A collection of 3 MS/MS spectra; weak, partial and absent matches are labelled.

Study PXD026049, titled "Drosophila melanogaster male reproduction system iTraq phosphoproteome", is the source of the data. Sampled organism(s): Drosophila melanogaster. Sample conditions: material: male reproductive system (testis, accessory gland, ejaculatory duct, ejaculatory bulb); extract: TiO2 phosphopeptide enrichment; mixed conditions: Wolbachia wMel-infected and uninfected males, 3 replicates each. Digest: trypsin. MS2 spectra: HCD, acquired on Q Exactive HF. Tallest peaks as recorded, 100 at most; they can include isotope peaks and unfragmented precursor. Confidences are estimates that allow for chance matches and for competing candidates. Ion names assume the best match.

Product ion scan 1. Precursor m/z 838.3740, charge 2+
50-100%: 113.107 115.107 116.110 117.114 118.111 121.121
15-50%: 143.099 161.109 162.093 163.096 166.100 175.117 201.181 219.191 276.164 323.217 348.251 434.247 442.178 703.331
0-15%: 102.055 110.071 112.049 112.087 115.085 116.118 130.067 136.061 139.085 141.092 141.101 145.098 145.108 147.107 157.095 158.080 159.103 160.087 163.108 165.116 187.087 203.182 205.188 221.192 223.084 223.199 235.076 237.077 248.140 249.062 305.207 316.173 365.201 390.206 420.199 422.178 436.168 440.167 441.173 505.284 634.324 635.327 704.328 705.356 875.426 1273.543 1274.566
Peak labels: 175.12 = y(1), 276.16 = y(2), 390.21 = y(3), 703.33 = y(6), 434.25 = b(1), 505.28 = b(2), 634.32 = b(3), 705.36 = b(4), 875.43 = b(6)-H3PO4, 102.06 = immonium E, 112.09 = immonium R-NH3, 113.11 = reporter ion, 115.11 = reporter ion, 116.11 = reporter ion, 116.12 = reporter ion, 117.11 = reporter ion, 118.11 = reporter ion, 121.12 = reporter ion, 635.33 = b(3) isotope, 704.33 = y(6) isotope
Peptide: (itraq8)-EAEATS(ph)PSENTR 80%; alternatively (itraq8)-EAEAT(ph)SPSENTR 20%
Organism: Drosophila melanogaster

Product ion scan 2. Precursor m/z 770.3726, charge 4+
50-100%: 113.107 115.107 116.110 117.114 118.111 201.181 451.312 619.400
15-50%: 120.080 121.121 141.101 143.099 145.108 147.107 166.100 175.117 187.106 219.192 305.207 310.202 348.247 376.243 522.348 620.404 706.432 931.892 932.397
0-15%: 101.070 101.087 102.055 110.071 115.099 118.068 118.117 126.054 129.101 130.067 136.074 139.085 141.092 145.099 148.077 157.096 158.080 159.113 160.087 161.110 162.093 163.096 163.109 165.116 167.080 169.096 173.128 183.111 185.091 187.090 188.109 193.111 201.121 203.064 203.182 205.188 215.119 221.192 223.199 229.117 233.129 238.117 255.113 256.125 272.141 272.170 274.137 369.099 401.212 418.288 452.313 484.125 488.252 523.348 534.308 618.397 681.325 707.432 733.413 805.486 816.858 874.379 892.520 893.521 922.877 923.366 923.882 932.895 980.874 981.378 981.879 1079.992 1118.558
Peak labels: 451.31 = y(1), 522.35 = y(2), 619.40 = y(3), 310.20 = y(3)^2, 706.43 = y(4), 892.52 = y(6), 376.24 = b(1), 1118.56 = b(7), 681.33 = b(9)^2, 923.37 = b(13)^2, 980.87 = b(14)^2, 816.86 = b(12)-H3PO4^2, 874.38 = b(13)-H3PO4^2, 931.89 = b(14)-H3PO4^2, 348.25 = a(1), 238.12 = int(SPA-H2O), 256.13 = int(SPA), 274.14 = int(SVS), 102.06 = immonium E, 305.21 = intact tag, 113.11 = reporter ion, 115.11 = reporter ion, 116.11 = reporter ion, 117.11 = reporter ion, 118.11 = reporter ion, 118.12 = reporter ion, 121.12 = reporter ion, 452.31 = y(1) isotope, 523.35 = y(2) isotope, 620.40 = y(3) isotope, 707.43 = y(4) isotope, 932.40 = b(14)-H3PO4^2 isotope, 932.90 = b(14)-H3PO4^2 2nd isotope, 981.38 = b(14)^2 isotope, 981.88 = b(14)^2 2nd isotope
Peptide: (itraq8)-ALNERDDNES(ph)SDDDILSVSPAK(itraq8) 45%; alternatively (itraq8)-ALNERDDNESS(ph)DDDILSVSPAK(itraq8) 45%

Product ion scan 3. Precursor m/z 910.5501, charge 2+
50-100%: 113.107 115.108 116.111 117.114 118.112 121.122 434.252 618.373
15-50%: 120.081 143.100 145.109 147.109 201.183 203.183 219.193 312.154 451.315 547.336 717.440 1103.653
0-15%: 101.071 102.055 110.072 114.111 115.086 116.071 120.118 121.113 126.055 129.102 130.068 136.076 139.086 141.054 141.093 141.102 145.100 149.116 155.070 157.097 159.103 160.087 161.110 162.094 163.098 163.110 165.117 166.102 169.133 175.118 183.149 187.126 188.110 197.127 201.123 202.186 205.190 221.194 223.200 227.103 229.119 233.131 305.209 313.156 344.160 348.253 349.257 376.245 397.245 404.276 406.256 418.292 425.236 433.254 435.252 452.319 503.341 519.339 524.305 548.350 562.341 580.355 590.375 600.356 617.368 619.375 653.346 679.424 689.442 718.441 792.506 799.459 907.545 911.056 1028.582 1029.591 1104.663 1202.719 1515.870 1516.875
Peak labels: 451.32 = y(1), 580.36 = y(2), 679.42 = y(3), 792.51 = y(4), 1103.65 = y(7), 1202.72 = y(8), 434.25 = b(1), 547.34 = b(2), 618.37 = b(3), 717.44 = b(4), 1028.58 = b(7), 562.34 = y(2)-H2O, 600.36 = b(3)-H2O, 406.26 = a(1), 519.34 = a(2), 590.38 = a(3), 689.44 = a(4), 312.15 = int(PVD), 425.24 = int(PVDL), 524.31 = int(PVDLV), 653.35 = int(PVDLVE), 102.06 = immonium E, 305.21 = intact tag, 113.11 = reporter ion, 114.11 = reporter ion, 115.11 = reporter ion, 116.11 = reporter ion, 117.11 = reporter ion, 118.11 = reporter ion, 120.12 = reporter ion, 121.11 = reporter ion, 121.12 = reporter ion, 313.16 = int(PVD) isotope, 435.25 = b(1) isotope, 452.32 = y(1) isotope, 619.38 = b(3) isotope, 718.44 = b(4) isotope, 1029.59 = b(7) isotope, 1104.66 = y(7) isotope
Peptide: (itraq8)-ELAVPVDLVEK(itraq8) 99%
Mass error: -3.3 ppm
Organism: Drosophila melanogaster
Order taken from the database: P5-D7